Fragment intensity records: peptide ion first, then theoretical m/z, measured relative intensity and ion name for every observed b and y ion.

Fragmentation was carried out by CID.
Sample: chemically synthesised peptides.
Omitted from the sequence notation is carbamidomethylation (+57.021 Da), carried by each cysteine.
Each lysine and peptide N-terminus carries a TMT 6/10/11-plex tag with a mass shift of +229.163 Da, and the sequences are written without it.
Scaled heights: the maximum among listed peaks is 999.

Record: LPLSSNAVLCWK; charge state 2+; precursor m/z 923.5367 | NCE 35
343.254	330 b1
376.276	110 y1
440.307	20 b2
553.391	80 b3
560.313	10 y7++
562.355	190 y2
640.423	80 b4
703.887	30 y10++
722.386	290 y3
727.455	30 b5
752.413	130 y11++
835.470	340 y4
841.498	70 b6
912.535	80 b7
934.538	120 y5
1005.575	110 y6
1011.604	180 b8
1119.618	70 y7
1124.688	130 b9
1206.650	100 y8
1284.718	100 b10
1293.682	140 y9
1406.766	20 y10
1470.798	50 b11
1503.819	999 y11

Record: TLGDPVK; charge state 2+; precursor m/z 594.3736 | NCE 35
331.218	50 b1
376.276	130 y1
444.302	50 b2
475.344	20 y2
501.323	30 b3
572.397	999 y3
616.350	869 b4
687.424	20 y4
744.445	40 y5
812.472	30 b6
857.529	40 y6

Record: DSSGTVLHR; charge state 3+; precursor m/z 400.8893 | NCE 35
156.593	127 y2++
175.119	491 y1
213.135	190 y3++
262.669	238 y4++
312.178	507 y2
313.193	285 y5++
341.703	159 y6++
345.197	111 b1
385.219	444 y7++
425.262	999 y3
428.735	63 y8++
432.229	63 b2
513.775	444 b8++
519.261	79 b3
524.330	412 y4
576.283	95 b4
625.378	95 y5
677.330	174 b5
682.399	16 y6
776.399	111 b6
889.483	16 b7

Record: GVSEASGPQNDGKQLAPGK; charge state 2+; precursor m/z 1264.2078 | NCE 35
376.276	70 y1
386.260	40 b2
433.297	20 y2
473.292	40 b3
530.350	919 y3
601.387	250 y4
602.335	260 b4
673.372	190 b5
714.471	90 y5
743.443	20 y10++
760.404	180 b6
817.425	140 b7
842.530	100 y6
843.447	50 b13++
855.999	50 y12++
884.510	90 y13++
907.476	80 b14++
914.478	10 b8
928.026	70 y14++
963.544	230 y15++
999.536	260 b16++
1028.065	50 y16++
1042.537	80 b9
1048.063	20 b17++
1071.581	130 y17++
1076.574	50 b18++
1121.116	50 y18++
1156.580	180 b10
1199.788	100 y7
1256.809	360 y8
1271.607	999 b11
1328.628	30 b12
1371.836	130 y9
1485.879	100 y10
1613.938	20 y11
1685.886	130 b13
1710.990	130 y12
1768.012	150 y13
1813.944	140 b14
1855.044	110 y14
1926.081	130 y15
1927.029	330 b15
1998.066	869 b16

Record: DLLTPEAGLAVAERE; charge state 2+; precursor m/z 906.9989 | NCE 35
304.162	40 y2
345.197	350 b1
458.281	310 b2
504.241	50 y4
571.365	440 b3
603.310	30 y5
672.413	460 b4
674.347	60 y6
769.466	20 b5
787.431	30 y7
833.472	130 b14++
844.452	90 y8
915.489	250 y9
969.545	50 b7
1026.567	100 b8
1044.532	40 y10
1139.651	60 b9
1141.585	999 y11
1210.688	80 b10
1242.632	420 y12
1309.756	70 b11
1355.717	190 y13
1380.794	20 b12
1468.801	230 y14
1509.836	40 b13

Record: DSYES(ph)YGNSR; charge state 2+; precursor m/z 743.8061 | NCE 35
262.151	50 y2
345.197	410 b1
376.194	220 y3
382.142	30 y6++
432.229	140 b2
433.215	190 y4
446.663	30 y7++
528.195	30 y8++
571.711	110 y9++
595.292	110 b3
596.279	999 y5
724.335	480 b4
763.277	150 y6
891.333	60 b5
892.320	30 y7
1054.397	20 b6
1055.383	30 y8
1111.418	70 b7
1142.415	230 y9
1225.461	100 b8
1312.493	60 b9